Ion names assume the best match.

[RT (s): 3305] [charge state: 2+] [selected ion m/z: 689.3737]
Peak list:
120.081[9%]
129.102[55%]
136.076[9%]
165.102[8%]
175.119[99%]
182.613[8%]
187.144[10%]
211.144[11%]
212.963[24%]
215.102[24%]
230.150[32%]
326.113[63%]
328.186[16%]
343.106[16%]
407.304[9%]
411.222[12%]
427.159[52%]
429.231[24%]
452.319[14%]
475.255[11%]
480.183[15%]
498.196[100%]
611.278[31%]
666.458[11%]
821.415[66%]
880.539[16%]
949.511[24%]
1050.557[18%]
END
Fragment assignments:
y1 +R	175.119
y2 +C[Trioxidation]	326.113
y3 +T	427.159
y4 +A	498.196
y5 +I	611.278
y7 +PL	821.415
y8 +K	949.511
y8(2+)	475.255
y9 +T	1050.557
b2 +VD	215.102
b3 +L	328.186
b4 +T	429.231
b8	880.539
y4-H2O	480.183
b4-H2O	411.222
int. PL	211.144
int. TK	230.150
int. KPLI	452.319
Possible identities:
  VDLTKPLIATC[Trioxidation]R 0.90
Molecular formula: C58H104N16O20S | Calculated monoisotopic mass: 1376.7334 Da | Precursor mass error: -0.4 ppm | Intensity explained: 80% | Source protein: Thiosulfate sulfurtransferase (TST, P00586) | Protein's organism: Bos taurus | Precursor neutral mass: 1376.733 Da | Order not shown by the fragments: V1-D2, P6-L7

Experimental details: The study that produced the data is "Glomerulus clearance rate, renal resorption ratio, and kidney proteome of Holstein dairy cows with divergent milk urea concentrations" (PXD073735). Species sampled: Bos taurus. Conditions of this sample: strain: German Holstein; material: kidney cortex and medulla; medium: total mixed ration, 15% crude protein. The digestion used trypsin. Note that the instrument was Q Exactive HF.